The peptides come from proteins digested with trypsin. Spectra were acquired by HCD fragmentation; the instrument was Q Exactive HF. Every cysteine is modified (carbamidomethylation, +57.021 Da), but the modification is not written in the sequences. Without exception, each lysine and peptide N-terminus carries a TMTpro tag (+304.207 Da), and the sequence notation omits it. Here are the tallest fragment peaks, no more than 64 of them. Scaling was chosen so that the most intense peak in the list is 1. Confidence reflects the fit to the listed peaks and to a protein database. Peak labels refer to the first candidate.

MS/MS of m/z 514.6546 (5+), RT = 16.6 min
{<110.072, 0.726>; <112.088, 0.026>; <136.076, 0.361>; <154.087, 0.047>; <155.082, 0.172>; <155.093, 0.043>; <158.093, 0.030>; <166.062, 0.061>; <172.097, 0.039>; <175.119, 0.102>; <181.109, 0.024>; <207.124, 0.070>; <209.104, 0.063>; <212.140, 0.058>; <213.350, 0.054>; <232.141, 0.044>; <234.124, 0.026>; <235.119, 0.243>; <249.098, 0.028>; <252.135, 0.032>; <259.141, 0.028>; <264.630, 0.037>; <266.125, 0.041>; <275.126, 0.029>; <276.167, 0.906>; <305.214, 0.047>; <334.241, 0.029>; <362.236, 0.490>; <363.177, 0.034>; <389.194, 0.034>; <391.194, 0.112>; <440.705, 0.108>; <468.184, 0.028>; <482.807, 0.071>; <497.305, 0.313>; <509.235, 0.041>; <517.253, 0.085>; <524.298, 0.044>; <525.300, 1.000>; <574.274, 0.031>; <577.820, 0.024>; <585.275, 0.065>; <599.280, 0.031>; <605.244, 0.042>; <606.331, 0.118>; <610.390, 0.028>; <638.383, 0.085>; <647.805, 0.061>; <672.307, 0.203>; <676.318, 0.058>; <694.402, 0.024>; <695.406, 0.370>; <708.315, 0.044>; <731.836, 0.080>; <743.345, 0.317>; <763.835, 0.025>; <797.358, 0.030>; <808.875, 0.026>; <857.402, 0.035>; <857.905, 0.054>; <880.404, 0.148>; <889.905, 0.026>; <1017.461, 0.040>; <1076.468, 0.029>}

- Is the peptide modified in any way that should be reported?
  Yes. The peptide carries the following: oxidation on M12.

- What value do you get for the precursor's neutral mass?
  2568.237 Da, from (m/z − 1.00728) × 5.

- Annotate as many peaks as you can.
  y1+ 175.119
y2+ 276.167
y3+ 391.194
y4++ 264.630
y5+ 585.275
y6+ 672.307
y7+ 743.345
y8+ 880.404
y8++ 440.705
y9+ 1017.461
y9++ 509.235
y13++ 708.315
b1+ 362.236
b2+ 525.300
b3+ 638.383
b4+ 695.406
b8++ 577.820
b9++ 606.331
y1-NH3+ 158.093
y2-NH3+ 259.141
y13-CH4SO++ 676.318
y14-NH3++ 763.835
a1+ 334.241
a2+ 497.305
a3+ 610.390
internal GP 155.082
internal HA-CO 181.109
internal PH-CO 207.124
internal HA 209.104
internal PH 235.119
internal GPP 252.135
internal HQ 266.125
internal HH 275.126
internal PHQ 363.177
internal GPPH 389.194
internal PPHQG 517.253
imm. H 110.072
imm. R-NH3 112.088
imm. Y 136.076
tag ion 305.214

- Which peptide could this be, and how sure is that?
  GYLGPPHQGPPM[Oxidation]HHASGHDTR
ID confidence: confident

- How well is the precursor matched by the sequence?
  Error 0.0 ppm vs. calculated m/z 514.6546.